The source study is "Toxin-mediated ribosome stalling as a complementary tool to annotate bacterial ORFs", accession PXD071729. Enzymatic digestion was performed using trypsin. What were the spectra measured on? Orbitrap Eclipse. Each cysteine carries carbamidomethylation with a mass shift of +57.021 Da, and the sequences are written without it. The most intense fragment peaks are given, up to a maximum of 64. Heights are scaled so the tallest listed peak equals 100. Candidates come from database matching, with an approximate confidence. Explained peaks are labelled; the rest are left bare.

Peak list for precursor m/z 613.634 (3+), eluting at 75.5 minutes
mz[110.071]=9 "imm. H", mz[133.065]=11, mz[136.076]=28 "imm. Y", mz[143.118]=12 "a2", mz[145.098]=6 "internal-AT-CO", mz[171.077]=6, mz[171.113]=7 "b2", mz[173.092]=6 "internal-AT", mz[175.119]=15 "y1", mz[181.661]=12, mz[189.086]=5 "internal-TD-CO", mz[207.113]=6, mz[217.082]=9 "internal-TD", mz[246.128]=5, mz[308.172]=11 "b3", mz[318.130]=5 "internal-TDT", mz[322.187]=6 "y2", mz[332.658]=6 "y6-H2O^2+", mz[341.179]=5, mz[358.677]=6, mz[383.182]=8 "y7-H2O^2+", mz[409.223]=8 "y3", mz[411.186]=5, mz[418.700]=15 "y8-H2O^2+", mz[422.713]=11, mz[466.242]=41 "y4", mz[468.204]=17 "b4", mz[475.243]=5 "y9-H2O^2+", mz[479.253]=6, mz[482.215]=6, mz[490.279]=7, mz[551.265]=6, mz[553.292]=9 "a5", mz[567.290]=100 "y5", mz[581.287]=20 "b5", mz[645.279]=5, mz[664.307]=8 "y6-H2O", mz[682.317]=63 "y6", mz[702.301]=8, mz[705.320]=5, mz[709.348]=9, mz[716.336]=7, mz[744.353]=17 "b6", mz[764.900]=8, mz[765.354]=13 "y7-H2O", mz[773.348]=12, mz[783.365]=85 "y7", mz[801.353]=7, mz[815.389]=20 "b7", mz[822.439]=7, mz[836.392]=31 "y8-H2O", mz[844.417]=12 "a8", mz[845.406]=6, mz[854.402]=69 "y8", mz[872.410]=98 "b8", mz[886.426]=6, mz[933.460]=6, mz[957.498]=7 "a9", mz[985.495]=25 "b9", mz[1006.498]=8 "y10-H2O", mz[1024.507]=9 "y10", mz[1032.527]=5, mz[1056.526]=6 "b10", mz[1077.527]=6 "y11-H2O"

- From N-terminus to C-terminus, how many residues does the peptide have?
  Residues: 17.

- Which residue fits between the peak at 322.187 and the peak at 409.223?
  Gap of 87.036 observed, consistent with residue mass 87.032 for serine (S).

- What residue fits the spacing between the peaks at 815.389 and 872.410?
  Here the gap is 57.021, a match for glycine (G) with its residue mass of 57.021.

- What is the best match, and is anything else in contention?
  #1 VAHCIYAGLATDTGSFR, 0.99